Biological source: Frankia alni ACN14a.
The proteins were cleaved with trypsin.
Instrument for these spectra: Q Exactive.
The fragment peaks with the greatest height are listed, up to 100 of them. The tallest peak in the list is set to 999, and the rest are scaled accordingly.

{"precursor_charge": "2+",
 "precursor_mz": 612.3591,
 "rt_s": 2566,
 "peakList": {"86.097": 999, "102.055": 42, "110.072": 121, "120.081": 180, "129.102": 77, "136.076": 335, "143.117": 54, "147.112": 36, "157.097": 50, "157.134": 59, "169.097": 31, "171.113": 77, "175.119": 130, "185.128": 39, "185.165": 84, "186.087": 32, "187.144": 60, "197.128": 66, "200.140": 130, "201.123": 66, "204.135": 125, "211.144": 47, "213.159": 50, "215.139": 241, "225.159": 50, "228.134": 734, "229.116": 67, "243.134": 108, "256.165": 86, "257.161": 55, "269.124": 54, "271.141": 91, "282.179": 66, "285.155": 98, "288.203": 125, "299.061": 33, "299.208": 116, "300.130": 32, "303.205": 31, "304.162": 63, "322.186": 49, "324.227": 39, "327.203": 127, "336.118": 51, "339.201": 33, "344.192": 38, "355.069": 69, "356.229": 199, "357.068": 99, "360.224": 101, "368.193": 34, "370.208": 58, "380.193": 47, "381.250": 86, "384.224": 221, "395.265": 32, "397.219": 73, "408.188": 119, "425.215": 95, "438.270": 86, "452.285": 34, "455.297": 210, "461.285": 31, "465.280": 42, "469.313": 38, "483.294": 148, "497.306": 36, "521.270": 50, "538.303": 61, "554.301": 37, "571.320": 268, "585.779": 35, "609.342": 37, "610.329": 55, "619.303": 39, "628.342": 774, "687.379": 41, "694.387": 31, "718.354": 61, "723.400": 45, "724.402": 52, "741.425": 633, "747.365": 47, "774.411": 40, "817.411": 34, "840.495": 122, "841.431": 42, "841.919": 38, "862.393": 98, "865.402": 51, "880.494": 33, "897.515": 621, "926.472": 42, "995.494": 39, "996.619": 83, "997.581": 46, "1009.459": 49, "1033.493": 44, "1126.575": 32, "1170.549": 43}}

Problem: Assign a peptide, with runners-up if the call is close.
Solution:
1. GGIVGVIGPNGVGK - 99%

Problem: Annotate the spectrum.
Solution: 86.10 L/I immonium, 628.34 y_7+, 228.13 b_3+, 741.43 y_8+, 897.52 y_10+, 571.32 y_6+, 384.22 b_5+, 455.30 a_6+, 356.23 a_5+, 483.29 b_6+, 200.14 a_3+, 327.20 b_4+, 204.14 y_2+, 840.50 y_9+, 299.21 a_4+, 360.22 y_4+, 425.22 internal PNGVG, 271.14 internal NGV, 256.17 internal VGV, 185.17 internal IV-CO, 129.10 y_1-H2O+, 171.11 internal GI, 269.12 internal GPN, 143.12 internal GI-CO, 724.40 y_8-NH3+, 213.16 internal IV, 157.10 internal VG, 465.28 b_6-H2O+, 147.11 y_1+, 368.19 internal PNGV, 880.49 y_10-NH3+, 303.21 y_3+

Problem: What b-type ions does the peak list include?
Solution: b3, b4, b5 and b6.

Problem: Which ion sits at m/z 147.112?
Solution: m/z 147.112 = y_1+; the last residue (K), charge 1+.